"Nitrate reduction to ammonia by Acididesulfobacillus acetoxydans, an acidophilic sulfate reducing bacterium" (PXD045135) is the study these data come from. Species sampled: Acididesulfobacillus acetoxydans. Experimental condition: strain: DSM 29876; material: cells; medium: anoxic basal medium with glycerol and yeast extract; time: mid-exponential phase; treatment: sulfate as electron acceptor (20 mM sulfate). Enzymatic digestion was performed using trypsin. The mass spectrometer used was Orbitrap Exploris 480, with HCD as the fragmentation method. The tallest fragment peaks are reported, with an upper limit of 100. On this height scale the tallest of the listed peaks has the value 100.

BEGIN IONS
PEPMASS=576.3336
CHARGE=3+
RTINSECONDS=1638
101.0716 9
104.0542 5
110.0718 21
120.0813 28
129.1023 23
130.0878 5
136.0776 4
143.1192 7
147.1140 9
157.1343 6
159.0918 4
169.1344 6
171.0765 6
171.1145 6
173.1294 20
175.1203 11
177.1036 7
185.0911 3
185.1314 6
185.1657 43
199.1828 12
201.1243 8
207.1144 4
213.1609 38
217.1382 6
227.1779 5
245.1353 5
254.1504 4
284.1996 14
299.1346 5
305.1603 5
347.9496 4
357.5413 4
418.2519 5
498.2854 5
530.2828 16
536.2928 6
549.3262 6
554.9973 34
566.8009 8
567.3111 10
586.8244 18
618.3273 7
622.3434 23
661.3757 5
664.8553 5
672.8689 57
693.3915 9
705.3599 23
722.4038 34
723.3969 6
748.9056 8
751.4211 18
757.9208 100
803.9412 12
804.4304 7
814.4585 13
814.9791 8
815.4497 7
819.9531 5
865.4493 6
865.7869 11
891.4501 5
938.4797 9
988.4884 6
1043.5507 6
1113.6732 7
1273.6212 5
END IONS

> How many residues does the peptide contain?
Length: 17 residues.

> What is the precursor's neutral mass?
1725.979 Da [(m/z − 1.00728) × 3].

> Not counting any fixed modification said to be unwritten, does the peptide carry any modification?
No.

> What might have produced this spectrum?
VLAVTALGGTLAEARER [99%]

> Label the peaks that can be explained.
143.1192 (int AV-CO); 157.1343 (int LA-CO); 171.1145 (int AV); 173.1294 (int VT-CO); 175.1203 (y1+); 185.1314 (int LA); 185.1657 (a2+); 201.1243 (int VT); 213.1609 (b2+); 284.1996 (b3+); 530.2828 (y10++); 586.8244 (y11++); 622.3434 (y12++); 672.8689 (y13++); 722.4038 (y14++); 757.9208 (y15++); 814.4585 (y16++)

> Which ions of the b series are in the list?
b2 and b3.